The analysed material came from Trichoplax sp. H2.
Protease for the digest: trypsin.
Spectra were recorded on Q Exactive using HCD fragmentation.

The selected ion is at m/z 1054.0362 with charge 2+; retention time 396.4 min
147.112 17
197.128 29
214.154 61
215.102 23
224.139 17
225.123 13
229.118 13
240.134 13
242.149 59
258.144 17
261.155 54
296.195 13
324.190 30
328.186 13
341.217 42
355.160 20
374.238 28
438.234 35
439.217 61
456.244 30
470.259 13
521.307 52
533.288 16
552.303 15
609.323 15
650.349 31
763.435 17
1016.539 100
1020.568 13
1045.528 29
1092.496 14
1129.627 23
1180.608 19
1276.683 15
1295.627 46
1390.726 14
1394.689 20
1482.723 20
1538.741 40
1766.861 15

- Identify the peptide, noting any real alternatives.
  QLVDLGSVDC[+57.0215]GSLLEFLNK (confidence 99%)

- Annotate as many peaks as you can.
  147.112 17 y1+
197.128 29 ?
214.154 61 a2+
215.102 23 int(VD)
224.139 17 b2-H2O+
225.123 13 b2-NH3+
229.118 13 int(DL)
240.134 13 int(LGS-H2O)
242.149 59 b2+
258.144 17 int(LGS)
261.155 54 y2+
296.195 13 ?
324.190 30 b3-NH3+
328.186 13 int(LVD)
341.217 42 b3+
355.160 20 ?
374.238 28 y3+
438.234 35 b4-H2O+
439.217 61 b4-NH3+
456.244 30 b4+
470.259 13 ?
521.307 52 y4+
533.288 16 ?
552.303 15 b5-NH3+
609.323 15 b6-NH3+
650.349 31 y5+
763.435 17 y6+
1016.539 100 ?
1020.568 13 y9+
1045.528 29 parent-NH3++
1092.496 14 ?
1129.627 23 ?
1180.608 19 y10+
1276.683 15 ?
1295.627 46 y11+
1390.726 14 ?
1394.689 20 y12+
1482.723 20 ?
1538.741 40 y14+
1766.861 15 y16+